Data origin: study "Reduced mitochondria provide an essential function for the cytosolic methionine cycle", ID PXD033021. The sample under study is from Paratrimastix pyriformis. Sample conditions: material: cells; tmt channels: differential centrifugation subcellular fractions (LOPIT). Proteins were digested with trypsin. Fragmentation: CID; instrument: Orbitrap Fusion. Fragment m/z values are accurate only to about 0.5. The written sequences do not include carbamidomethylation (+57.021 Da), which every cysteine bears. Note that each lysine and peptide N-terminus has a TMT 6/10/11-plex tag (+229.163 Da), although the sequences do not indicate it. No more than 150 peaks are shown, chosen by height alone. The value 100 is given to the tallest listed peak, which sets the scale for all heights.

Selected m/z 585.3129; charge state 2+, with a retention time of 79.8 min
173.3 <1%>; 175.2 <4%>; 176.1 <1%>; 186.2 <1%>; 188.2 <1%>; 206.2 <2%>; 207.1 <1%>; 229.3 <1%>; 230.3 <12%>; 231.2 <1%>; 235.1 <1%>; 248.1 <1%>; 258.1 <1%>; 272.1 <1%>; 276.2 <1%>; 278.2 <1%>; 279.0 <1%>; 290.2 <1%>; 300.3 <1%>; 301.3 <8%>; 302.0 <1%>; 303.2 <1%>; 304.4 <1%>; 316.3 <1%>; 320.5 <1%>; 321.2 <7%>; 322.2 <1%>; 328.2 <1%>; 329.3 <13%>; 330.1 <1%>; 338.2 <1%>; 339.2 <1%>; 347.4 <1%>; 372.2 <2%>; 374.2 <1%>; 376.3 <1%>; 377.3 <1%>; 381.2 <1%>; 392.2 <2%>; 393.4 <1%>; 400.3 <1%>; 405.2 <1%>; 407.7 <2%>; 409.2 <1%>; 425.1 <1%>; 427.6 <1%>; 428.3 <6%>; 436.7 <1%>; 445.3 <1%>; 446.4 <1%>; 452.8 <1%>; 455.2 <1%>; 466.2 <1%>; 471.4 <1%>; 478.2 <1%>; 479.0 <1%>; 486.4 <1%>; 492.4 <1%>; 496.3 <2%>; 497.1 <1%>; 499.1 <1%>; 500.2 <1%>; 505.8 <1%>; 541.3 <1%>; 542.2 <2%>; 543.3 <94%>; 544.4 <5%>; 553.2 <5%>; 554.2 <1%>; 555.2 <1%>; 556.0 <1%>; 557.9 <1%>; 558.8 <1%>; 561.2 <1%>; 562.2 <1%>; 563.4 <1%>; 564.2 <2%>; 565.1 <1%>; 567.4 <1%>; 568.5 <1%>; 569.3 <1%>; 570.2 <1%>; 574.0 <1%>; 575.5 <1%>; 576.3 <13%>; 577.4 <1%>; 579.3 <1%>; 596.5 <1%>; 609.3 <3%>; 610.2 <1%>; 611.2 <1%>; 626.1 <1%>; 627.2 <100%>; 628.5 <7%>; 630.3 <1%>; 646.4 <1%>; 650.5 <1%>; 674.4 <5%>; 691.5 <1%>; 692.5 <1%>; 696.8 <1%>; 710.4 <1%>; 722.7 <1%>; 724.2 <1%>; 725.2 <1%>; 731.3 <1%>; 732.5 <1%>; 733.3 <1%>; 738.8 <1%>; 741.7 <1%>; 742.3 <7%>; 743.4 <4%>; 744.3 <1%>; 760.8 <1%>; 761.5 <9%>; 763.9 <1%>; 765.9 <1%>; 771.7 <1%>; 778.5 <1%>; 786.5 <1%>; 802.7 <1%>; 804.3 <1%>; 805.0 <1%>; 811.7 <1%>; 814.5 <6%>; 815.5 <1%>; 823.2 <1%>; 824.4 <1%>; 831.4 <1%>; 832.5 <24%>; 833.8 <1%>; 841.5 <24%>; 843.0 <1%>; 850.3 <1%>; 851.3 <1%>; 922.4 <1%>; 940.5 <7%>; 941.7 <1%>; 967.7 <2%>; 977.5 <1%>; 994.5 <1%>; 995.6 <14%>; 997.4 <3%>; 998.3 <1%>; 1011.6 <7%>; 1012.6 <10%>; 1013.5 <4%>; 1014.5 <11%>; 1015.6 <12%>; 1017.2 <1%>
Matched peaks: 175.2 y1; 301.3 a1; 321.2 y2-NH3; 329.3 b1; 428.3 b2; 496.3 y4; 497.1 y4 isotope; 543.3 b3; 544.4 b3 isotope; 576.3 parent-H2O++; 609.3 y5-H2O; 610.2 y5-H2O isotope; 627.2 y5; 674.4 b4; 742.3 y6; 761.5 b5; 814.5 b6-H2O; 815.5 b6-H2O isotope; 832.5 b6; 841.5 y7; 995.6 b7
Suggested sequence: VVDMSAYR
Confidence: 99%
Modifications: only the fixed ones; Chemical formula: C48[13C]4H85N12[15N]O15S; Mass error: -0.1 ppm; Explained intensity: 71%; Cleavages seen: 7 of 7; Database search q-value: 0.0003; Observed mass: 1168.611 Da